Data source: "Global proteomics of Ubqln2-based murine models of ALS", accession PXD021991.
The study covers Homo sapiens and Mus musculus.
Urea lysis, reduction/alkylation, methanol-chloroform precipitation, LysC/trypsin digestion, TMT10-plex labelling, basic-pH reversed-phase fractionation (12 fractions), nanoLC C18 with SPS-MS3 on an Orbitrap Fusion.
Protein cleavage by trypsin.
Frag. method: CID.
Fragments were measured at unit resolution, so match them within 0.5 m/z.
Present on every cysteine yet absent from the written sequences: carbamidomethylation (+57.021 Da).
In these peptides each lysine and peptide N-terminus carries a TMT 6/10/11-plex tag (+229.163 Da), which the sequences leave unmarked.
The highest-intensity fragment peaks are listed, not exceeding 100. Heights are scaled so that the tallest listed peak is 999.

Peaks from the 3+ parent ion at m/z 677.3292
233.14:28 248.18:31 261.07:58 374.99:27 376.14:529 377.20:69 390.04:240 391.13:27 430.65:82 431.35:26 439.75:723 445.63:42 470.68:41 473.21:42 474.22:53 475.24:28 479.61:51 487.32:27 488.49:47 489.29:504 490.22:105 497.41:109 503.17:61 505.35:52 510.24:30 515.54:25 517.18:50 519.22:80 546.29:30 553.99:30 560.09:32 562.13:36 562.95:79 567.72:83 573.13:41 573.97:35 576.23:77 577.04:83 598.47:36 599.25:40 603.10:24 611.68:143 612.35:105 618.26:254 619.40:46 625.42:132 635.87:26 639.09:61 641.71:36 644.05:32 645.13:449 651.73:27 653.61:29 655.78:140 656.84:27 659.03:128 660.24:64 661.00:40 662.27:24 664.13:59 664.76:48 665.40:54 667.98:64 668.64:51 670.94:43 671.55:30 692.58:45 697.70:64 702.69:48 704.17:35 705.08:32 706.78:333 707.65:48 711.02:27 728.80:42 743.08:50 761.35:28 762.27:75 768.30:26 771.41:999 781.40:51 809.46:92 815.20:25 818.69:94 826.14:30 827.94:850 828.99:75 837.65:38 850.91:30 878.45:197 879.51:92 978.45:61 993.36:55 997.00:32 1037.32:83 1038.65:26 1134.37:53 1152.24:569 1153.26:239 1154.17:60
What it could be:
  AEEDSM(ox)EDPYELK - 0.99
Molecular formula: C81[13C]8H138N16[15N]2O33S | Monoisotopic mass: 2028.9603 Da | Order not shown by the fragments: A1-E7
Identified fragments: 771.41 = b11++, 827.94 = b12++, 439.75 = y5++, 1152.24 = b8, 376.14 = y1, 489.29 = y2, 706.78 = b10++, 618.26 = y3, 1153.26 = b8 13C, 878.45 = y5, 625.42 = b9++, 497.41 = y6++, 490.22 = y2 13C, 818.69 = b12-H2O++, 879.51 = y5 13C, 1037.32 = b7, 567.72 = b8-H2O++, 577.04 = b8++, 519.22 = b7++, 377.20 = y1 13C, 993.36 = y6, 781.40 = y4, 619.40 = y3 13C